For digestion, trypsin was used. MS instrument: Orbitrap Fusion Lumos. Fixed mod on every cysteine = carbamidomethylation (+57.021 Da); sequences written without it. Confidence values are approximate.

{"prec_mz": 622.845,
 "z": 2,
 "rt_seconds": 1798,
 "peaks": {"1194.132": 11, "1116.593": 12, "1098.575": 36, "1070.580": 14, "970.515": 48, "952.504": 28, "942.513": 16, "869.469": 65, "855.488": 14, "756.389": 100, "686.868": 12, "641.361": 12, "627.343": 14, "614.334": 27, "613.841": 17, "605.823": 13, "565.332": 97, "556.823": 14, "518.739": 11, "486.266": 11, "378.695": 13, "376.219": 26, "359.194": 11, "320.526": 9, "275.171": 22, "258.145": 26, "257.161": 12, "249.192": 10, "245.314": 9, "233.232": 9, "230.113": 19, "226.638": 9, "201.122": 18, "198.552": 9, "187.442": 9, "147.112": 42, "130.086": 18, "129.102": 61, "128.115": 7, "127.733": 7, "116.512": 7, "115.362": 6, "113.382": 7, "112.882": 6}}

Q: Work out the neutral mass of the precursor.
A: 1243.675 Da, which is the difference m/z − 1.00728 multiplied by 2.

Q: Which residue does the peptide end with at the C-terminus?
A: Lysine, written K.

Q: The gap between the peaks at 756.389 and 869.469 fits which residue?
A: A residue mass of 113.084, that of leucine or isoleucine (L/I), matches the observed gap of 113.080.

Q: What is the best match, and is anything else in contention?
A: DIREIEITQK
Chance of being right: 99%

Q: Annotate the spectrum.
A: y1-H2O = 129.10, y1-NH3 = 130.09, y1 = 147.11, a2 = 201.12, int TQ = 230.11, y2-H2O = 257.16, y2-NH3 = 258.15, y2 = 275.17, y3-NH3 = 359.19, y3 = 376.22, b6 2+ = 378.70, y9-NH3 2+ = 556.82, y9 2+ = 565.33, precursor-H2O 2+ = 613.84, precursor-NH3 2+ = 614.33, b5 = 627.34, b6 = 756.39, b7 = 869.47, b8-H2O = 952.50, b8 = 970.52, a9 = 1070.58, b9 = 1098.58

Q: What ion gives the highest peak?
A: m/z 756.389, ion b6, the first 6 residues (DIREIE), charge 1+.

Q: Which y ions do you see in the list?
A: y1, y2, y3 and y9.

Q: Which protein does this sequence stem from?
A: DUF502 domain-containing protein (Fjoh_1386, A5FK54), residues 166 to 175.

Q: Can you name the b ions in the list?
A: b5, b6, b7, b8 and b9.